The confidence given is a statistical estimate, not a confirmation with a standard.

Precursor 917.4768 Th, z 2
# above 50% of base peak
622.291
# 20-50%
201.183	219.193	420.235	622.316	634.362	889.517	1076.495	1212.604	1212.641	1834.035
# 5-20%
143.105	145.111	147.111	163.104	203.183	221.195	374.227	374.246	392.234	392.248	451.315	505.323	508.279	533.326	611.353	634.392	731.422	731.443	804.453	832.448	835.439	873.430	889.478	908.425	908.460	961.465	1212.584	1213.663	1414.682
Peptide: [iTRAQ8plex]-DSDPLEDFC[Carbamidomethyl]K[iTRAQ8plex] (prob. 0.99)
Formula: C65[13C]14H124N18[15N]2O27S
Theoretical neutral mass: 1832.9076 Da
Precursor error: +17.1 ppm
Bonds covered: 7 of 9
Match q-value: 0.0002
Order not fixed by the main ion series: S2-D3, P4-L5
Fragment assignments:
392.248 → a1
420.235 → b1
451.315 → y1
611.353 → y2
622.291 → b3
832.448 → b5
873.430 → y4
908.460 → prec-H2O^2
961.465 → b6
1076.495 → b7
1212.641 → y7
1414.682 → y9

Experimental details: The sample originates from Arachis hypogaea. The sample was digested using trypsin. Measured on TripleTOF 5600.